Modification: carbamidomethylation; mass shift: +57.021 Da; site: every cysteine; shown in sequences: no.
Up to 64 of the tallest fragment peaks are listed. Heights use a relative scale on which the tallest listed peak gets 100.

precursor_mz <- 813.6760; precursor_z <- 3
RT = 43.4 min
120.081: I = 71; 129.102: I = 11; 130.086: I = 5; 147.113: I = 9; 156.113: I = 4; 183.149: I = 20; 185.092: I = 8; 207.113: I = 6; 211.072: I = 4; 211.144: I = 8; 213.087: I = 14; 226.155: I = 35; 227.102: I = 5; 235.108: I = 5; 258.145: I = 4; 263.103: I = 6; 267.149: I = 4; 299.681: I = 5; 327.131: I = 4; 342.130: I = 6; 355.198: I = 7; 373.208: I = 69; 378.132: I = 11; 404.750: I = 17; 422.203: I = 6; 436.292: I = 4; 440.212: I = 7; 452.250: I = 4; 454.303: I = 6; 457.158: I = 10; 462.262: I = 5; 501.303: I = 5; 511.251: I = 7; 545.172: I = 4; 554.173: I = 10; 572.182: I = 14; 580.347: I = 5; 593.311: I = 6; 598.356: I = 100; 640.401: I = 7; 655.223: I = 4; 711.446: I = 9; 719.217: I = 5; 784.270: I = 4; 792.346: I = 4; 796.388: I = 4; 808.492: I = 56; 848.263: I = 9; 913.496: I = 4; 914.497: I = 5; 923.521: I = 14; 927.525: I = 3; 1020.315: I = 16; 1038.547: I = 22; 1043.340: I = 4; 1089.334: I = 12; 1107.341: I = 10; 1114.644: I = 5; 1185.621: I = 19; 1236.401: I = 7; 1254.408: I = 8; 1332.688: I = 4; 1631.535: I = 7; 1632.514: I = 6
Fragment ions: y5 = 598.356, imm F = 120.081, y3 = 373.208, y7 = 808.492, internal-PK = 226.155, y9 = 1038.547, internal-PI-28 = 183.149, y10 = 1185.621, y7^2+ = 404.750, b9 = 1020.315, b2 = 213.087, y8 = 923.521, b5 = 572.182, b10-18 = 1089.334, internal-FDD = 378.132, y1-18 = 129.102, b4 = 457.158, b5-18 = 554.173, b10 = 1107.341, b7 = 848.263, y1 = 147.113, y6 = 711.446, internal-PI = 211.144, b11 = 1254.408, a2 = 185.092, b14 = 1631.535, b11-18 = 1236.401, y3-18 = 355.198, internal-FD = 263.103, b3 = 342.130, internal-SF-28 = 207.113, y10^2+ = 593.311, y8^2+ = 462.262, y4 = 501.303, internal-PE = 227.102, b6 = 719.217, y5^2+ = 299.681, y5-18 = 580.347, internal-SF = 235.108, y1-17 = 130.086, internal-PKPE = 452.250, b10-64 = 1043.340, precursor-64^3+ = 792.346, internal-PIPK = 436.292, y2-18 = 258.145, b6-64 = 655.223, y11 = 1332.688, y14^2+ = 796.388
Best match: PDEDDM[Oxidation]EGDSFFDDPIPKPEK 99%
Monoisotopic mass: 2438.0108 Da | Error: -1.9 ppm | Explained intensity: 90% | Backbone bonds with an ion: 17 of 20 | Source protein: Centrosomal protein 43 (CEP43, O95684) | Position in protein: 245-265 | Taxon: Homo sapiens | Neutral mass: 2438.006 Da | Order not fixed by the main ion series: P1-D2, G8-D9, P19-E20

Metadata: Sample from Homo sapiens. Fragmentation was carried out by HCD.